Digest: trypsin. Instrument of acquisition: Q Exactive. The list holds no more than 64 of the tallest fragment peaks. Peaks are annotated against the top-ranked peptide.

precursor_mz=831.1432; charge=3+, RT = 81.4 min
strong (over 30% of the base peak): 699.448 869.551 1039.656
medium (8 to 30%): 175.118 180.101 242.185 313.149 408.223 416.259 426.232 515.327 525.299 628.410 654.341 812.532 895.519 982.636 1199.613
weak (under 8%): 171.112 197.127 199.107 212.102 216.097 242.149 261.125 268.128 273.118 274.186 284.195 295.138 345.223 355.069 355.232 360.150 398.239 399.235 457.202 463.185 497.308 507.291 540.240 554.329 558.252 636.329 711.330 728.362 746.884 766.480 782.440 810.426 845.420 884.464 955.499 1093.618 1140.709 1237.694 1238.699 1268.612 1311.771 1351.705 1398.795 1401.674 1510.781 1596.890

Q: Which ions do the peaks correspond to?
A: 869.55 y(9); 699.45 y(7); 1039.66 y(11); 628.41 y(6); 515.33 y(5); 416.26 y(4); 812.53 y(8); 895.52 b(9); 175.12 y(1); 525.30 int PGGTIV; 426.23 int PGGTI; 982.64 y(10); 242.19 b(2); 313.15 int PGGT; 171.11 int GI; 345.22 y(3); 1140.71 y(12); 242.15 int GLA; 766.48 b(8); 355.23 int IGLA; 212.10 int PGG; 1093.62 b(11); 274.19 y(2); 199.11 int PT; 457.20 int PTSGN; 1398.80 y(15); 558.25 int PTSGNT; 554.33 b(6); 399.24 y(4)-NH3; 1311.77 y(14); 216.10 int NT; 1596.89 y(17); 746.88 b(16)-NH3++; 284.20 int IGL; 273.12 int GNT; 360.15 int TSGN; 1351.71 b(14)

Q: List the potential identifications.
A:
1) LKPGGTIVEPTSGNTGIGLALVAAVR (0.99)

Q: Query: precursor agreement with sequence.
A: The computed m/z is 831.1463; the error is therefore -3.7 ppm.

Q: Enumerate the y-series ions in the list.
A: y1, y2, y3, y4, y5, y6, y7, y8, y9, y10, y11, y12, y14, y15 and y17.

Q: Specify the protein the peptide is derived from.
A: cysteine synthase (cysK, A0A0K2GDY0), residues 63 to 88.

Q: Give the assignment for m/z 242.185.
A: That's b(2) at m/z 242.185, in other words the first 2 residues (LK), charge 1+.